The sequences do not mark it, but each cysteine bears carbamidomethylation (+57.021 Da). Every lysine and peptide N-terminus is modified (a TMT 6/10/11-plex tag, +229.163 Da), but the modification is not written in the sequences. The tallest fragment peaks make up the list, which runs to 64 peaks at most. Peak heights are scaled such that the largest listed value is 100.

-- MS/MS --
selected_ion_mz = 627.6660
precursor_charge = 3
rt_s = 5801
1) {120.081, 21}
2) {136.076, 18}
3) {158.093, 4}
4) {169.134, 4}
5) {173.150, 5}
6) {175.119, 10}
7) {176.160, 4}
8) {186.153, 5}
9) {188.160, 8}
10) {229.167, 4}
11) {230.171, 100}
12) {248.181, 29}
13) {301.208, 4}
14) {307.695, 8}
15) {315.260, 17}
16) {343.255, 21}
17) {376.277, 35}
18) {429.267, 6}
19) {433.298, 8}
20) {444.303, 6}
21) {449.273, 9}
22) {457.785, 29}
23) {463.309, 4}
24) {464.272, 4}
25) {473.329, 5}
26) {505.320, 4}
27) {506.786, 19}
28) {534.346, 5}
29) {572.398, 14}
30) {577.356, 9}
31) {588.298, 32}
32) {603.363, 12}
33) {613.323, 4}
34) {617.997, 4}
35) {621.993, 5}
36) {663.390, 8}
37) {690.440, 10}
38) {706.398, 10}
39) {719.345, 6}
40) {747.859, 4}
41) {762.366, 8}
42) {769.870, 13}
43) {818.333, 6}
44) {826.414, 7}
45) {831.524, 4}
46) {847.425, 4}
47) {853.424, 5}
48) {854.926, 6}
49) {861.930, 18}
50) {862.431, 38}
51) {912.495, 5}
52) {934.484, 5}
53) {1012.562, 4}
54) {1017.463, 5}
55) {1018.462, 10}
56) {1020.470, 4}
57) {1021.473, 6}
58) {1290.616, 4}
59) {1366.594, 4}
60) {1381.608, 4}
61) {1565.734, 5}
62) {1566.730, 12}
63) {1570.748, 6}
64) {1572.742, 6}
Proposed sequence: unassigned
Observed mass: 1879.976 Da

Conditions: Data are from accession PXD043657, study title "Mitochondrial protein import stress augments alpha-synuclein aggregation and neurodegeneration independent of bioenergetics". Biological source: Mus musculus. The sample: material: spinal cord, Triton X-100 insoluble fraction; extract: 0.5% Triton X-100 insoluble fraction. Proteolysis was carried out with trypsin. Acquired on Orbitrap Fusion Lumos.